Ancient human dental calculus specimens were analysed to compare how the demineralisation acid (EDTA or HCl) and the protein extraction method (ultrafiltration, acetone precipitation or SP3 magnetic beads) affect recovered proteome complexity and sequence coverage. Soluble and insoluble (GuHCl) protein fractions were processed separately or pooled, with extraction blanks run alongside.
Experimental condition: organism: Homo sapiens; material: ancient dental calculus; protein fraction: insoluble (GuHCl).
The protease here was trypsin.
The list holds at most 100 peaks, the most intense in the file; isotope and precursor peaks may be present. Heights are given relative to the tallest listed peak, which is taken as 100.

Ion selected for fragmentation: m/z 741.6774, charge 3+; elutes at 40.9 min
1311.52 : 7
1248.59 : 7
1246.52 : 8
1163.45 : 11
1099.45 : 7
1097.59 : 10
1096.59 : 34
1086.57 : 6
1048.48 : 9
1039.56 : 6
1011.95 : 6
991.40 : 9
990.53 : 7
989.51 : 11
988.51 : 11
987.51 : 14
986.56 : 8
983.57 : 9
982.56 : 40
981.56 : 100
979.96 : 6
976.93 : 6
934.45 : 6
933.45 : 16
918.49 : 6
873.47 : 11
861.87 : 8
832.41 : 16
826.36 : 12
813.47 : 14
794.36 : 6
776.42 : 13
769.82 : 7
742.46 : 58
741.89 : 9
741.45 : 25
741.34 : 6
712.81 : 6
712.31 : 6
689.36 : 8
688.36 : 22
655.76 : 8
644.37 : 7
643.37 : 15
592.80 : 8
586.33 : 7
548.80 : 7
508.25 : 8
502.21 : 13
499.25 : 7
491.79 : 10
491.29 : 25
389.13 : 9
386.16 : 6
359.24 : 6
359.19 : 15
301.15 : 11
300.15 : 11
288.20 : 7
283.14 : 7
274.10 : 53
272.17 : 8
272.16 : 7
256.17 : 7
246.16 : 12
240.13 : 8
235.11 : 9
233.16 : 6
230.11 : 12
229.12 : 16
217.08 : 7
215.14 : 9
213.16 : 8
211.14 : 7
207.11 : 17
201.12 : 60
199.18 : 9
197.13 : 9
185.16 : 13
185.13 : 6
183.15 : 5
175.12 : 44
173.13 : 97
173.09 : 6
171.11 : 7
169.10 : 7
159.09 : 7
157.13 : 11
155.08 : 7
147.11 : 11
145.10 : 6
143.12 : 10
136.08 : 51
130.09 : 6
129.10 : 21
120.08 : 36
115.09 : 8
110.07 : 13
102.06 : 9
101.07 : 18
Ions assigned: imm. Q = 101.07, imm. H = 110.07, imm. F = 120.08, a2 = 173.13, y1 = 175.12, b2 = 201.12, b3 = 272.16, internal-ATQ-H2O = 283.14, internal-ALN(+0.98) = 300.15, internal-ATQ = 301.15, y11^2+ = 655.76, y12^2+ = 712.31, y12^2+ M+1 = 712.81, y13^2+ = 769.82, y14-CH4SO^2+ = 794.36, y14^2+ = 826.36, y15^2+ = 861.87, y18-CH4SO^2+ = 979.96, y8 = 991.40, y18^2+ = 1011.95, y10-CH4SO = 1099.45, y10 = 1163.45, y11-CH4SO = 1246.52
What it could be: {"TVATQALN(+0.98)IFGDHSDVM(+15.99)AC(+57.02)R": "98%"}
Mods: deamidation on N8, oxidation on M17 and carbamidomethylation on C19
Theoretical neutral mass: 2222.0096 Da
Share of listed intensity explained: 28%
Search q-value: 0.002
Measured neutral mass: 2222.010 Da